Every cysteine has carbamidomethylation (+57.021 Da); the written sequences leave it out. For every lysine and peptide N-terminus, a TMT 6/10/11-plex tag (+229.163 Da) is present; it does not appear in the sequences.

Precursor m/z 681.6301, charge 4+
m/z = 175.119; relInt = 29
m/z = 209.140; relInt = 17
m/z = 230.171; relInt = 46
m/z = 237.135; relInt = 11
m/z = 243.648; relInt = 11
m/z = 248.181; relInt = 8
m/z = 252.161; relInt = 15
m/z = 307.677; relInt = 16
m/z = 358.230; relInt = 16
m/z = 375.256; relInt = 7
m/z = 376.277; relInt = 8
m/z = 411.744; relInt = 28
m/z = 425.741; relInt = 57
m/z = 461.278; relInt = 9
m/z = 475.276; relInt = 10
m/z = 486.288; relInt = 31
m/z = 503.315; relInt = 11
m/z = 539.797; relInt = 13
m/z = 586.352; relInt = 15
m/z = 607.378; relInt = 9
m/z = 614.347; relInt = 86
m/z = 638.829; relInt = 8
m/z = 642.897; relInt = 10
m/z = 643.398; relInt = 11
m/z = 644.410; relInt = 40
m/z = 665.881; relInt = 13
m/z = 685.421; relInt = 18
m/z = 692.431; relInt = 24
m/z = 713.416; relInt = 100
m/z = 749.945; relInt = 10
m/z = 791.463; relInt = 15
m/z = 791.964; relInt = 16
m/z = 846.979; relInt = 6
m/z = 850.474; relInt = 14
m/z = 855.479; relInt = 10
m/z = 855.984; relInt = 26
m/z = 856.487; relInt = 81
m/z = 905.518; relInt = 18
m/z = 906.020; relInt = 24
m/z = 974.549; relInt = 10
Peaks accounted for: 175.12 = y1; 644.41 = y6; 856.49 = y8; 607.38 = y9^2; 642.90 = y10^2; 692.43 = y11^2; 749.95 = y12^2; 358.23 = b1; 486.29 = b2; 614.35 = b3; 713.42 = b4; 850.47 = b5; 425.74 = b5^2; 475.28 = b6^2; 539.80 = b7^2; 586.35 = a3; 685.42 = a4; 209.14 = int(VH-CO); 237.14 = int(VH); 643.40 = int(DVAK); 230.17 = intact tag
Rank 1: QQQVHVEM[+15.9949]DVAKPDLTAALR (99%)
Modified residues: oxidation on M8
Elemental formula: C112[13C]8H201N31[15N]2O36S
Matched intensity: 72%
Cleavages seen: 14 of 19
Source protein: Glial fibrillary acidic protein (Gfap, P03995)
Position in protein: 214-233
Organism: Mus musculus
Measured neutral mass: 2722.491 Da

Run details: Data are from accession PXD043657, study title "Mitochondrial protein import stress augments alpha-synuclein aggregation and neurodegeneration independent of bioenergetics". The sample derives from Mus musculus. The sample: material: spinal cord, Triton X-100 insoluble fraction; extract: 0.5% Triton X-100 insoluble fraction. Digestion protease: trypsin. MS used: Orbitrap Fusion Lumos.